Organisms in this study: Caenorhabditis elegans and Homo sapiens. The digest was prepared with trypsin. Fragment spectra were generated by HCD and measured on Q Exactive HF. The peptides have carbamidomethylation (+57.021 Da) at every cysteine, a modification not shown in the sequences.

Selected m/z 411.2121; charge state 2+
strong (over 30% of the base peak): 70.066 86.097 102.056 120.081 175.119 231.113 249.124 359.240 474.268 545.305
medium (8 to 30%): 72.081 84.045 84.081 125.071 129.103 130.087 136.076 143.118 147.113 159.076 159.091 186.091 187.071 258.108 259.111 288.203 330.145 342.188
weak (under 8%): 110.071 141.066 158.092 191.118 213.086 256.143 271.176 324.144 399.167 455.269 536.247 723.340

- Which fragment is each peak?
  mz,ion
175.119,y1 +R
288.203,y2 +I
359.240,y3 +A
474.268,y4 +D
545.305,y5 +A
158.092,y1-NH3
271.176,y2-NH3
259.111,b2-H2O
330.145,b3-H2O
102.056,a1
249.124,a2
159.076,AD-CO internal
187.071,AD internal
258.108,ADA internal
84.045,Imm-E-H2O
86.097,Imm-L/I
120.081,Imm-F

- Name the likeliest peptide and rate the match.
  EFADAIR, 99%

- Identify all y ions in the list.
  y1, y2, y3, y4 and y5.

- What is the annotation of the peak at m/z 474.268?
  Assignment for m/z 474.268: y4, i.e. the last 4 residues (DAIR), charge 1+.

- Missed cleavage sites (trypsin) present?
  It has none.

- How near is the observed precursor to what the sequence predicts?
  The error is +2.1 ppm, given a calculated m/z of 411.2112.